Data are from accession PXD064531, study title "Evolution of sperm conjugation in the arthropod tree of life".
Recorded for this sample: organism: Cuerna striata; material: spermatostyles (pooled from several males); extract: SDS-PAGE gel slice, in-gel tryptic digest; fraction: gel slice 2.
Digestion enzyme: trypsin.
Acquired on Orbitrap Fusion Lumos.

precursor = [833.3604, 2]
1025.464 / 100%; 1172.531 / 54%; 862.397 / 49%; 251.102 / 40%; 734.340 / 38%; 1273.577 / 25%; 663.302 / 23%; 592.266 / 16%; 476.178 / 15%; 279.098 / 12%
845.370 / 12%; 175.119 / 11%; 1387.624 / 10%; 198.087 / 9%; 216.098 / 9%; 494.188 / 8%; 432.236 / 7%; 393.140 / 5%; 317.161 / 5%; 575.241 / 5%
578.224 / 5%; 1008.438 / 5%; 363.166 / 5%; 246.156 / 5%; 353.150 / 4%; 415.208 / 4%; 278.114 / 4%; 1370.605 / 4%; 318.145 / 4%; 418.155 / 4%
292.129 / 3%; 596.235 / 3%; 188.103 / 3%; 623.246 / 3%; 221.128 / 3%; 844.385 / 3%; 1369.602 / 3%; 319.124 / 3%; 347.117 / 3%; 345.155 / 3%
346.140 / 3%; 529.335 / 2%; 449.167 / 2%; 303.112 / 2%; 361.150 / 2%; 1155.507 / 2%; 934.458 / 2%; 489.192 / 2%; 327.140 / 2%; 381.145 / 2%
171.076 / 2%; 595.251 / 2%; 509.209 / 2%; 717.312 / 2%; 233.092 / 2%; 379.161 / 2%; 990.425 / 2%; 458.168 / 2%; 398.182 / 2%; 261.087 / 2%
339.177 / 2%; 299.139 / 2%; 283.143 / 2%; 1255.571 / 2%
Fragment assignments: 175.12 y1 | 188.10 int(NT-CO) | 198.09 int(NT-H2O) | 216.10 int(NT) | 246.16 y2 | 251.10 a2 | 261.09 b2-H2O | 278.11 int(YN) | 279.10 b2 | 292.13 int(YQ) | 303.11 int(AAC[Carbamidomethyl]) | 319.12 int(C[Carbamidomethyl]W-CO) | 345.16 int(NTF-H2O) | 347.12 int(C[Carbamidomethyl]W) | 361.15 int(YNT-H2O) | 363.17 int(NTF) | 379.16 int(YNT) | 393.14 b3 | 415.21 y3-NH3 | 418.16 int(AC[Carbamidomethyl]W) | 432.24 y3 | 476.18 b4-H2O | 489.19 int(AAC[Carbamidomethyl]W) | 494.19 b4 | 575.24 y4-NH3 | 592.27 y4 | 623.25 b5-H2O | 663.30 y5 | 717.31 y6-NH3 | 734.34 y6 | 845.37 y7-NH3 | 862.40 y7 | 1008.44 y8-NH3 | 1025.46 y8 | 1155.51 y9-NH3 | 1172.53 y9 | 1255.57 y10-H2O | 1273.58 y10 | 1369.60 y11-H2O | 1370.61 y11-NH3 | 1387.62 y11
Interpretation: DYNTFYQAAC[Carbamidomethyl]WAR [99%]
Chemical formula: C75H100N20O22S
Theoretical neutral mass: 1664.7042 Da
Mass error: +1.2 ppm
Intensity explained: 89%
Bond coverage: 11 of 12
Neutral mass: 1664.706 Da
Order taken from the database: D1-Y2